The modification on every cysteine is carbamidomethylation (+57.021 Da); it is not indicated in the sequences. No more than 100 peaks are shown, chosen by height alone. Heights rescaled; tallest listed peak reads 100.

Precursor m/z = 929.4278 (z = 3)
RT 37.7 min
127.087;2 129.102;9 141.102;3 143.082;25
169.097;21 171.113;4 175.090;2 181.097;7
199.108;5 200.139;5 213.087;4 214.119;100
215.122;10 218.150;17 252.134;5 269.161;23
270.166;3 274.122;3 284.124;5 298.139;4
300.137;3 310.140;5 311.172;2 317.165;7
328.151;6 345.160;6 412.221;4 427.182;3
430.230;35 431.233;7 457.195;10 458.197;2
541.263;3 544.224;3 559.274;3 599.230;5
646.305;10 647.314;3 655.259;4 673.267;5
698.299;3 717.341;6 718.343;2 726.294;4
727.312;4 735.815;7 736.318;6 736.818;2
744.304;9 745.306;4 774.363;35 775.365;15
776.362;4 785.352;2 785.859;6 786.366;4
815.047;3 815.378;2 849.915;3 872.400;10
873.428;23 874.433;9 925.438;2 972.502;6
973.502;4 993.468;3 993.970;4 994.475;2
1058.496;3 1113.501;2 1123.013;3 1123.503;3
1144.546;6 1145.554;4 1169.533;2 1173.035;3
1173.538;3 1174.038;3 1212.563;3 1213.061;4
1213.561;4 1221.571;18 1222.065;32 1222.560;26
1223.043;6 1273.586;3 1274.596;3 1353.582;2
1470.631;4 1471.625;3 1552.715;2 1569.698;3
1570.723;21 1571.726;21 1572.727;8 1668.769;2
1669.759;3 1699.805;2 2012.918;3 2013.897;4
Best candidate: AAAMPTEESEAKPAEEGDVVGASEPDAK (almost certain, 99%)
Monoisotopic mass: 2785.2600 Da
Precursor mass error: +0.6 ppm
Matched intensity: 83%
Bonds covered: 17 of 27
Source protein: Large ribosomal subunit protein bL17 (rplQ, P9WHD3)
Position in protein: 141-168
Species: Mycobacterium tuberculosis
Measured neutral mass: 2785.262 Da
Residues the ladder does not order: T6-E8, S9-A11, P13-E15, G17-D18, P25-D26, A27-K28
Fragment ions: 129.10 y1-H2O; 141.10 internal PA-CO; 143.08 b2; 169.10 internal PA; 171.11 internal PT-CO; 181.10 internal PT-H2O; 199.11 internal PT; 200.14 y2-H2O; 213.09 internal PD; 214.12 b3; 215.12 b3 13C; 218.15 y2; 274.12 internal AAM; 284.12 internal PDA; 298.14 internal PAE; 300.14 internal AMP; 310.14 internal PTE-H2O; 317.17 a4; 328.15 internal PTE; 345.16 b4; 412.22 y4-H2O; 427.18 internal PAEE; 430.23 y4; 431.23 y4 13C; 457.20 internal PTEE; 458.20 internal PTEE 13C; 541.26 y5-H2O; 544.22 internal PTEES; 559.27 y5; 599.23 internal PAEEGD; 646.31 y6; 647.31 y6 13C; 673.27 internal PTEESE; 717.34 y7; 718.34 y7 13C; 774.36 y8; 775.37 y8 13C; 776.36 y8 13C2; 785.86 y16 2+; 786.37 y16 2+ 13C; 849.92 y17 2+; 873.43 y9; 874.43 y9 13C; 972.50 y10; 973.50 y10 13C; 993.47 y20 2+; 993.97 y20 2+ 13C; 994.48 y20 2+ 13C2; 1113.50 y22-H2O 2+; 1144.55 y12; 1145.55 y12 13C; 1173.04 y23 2+; 1173.54 y23 2+ 13C; 1174.04 y23 2+ 13C2; 1212.56 y24-H2O 2+; 1213.06 y24-H2O 2+ 13C; 1213.56 y24-H2O 2+ 13C2; 1221.57 y24 2+; 1222.07 y24 2+ 13C; 1222.56 y24 2+ 13C2; 1223.04 y24 2+ 13C3; 1273.59 y13; 1274.60 y13 13C; 1552.72 y16-H2O; 1570.72 y16; 1571.73 y16 13C; 1572.73 y16 13C2; 2012.92 b20; 2013.90 b20 13C

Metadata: Material from Mycobacterium tuberculosis TBR27 was analysed. Conditions of this sample: material: inner membrane domain fraction; medium: Middlebrook 7H9 with OADC. Digestion was done with trypsin. MS/MS acquired on Q Exactive.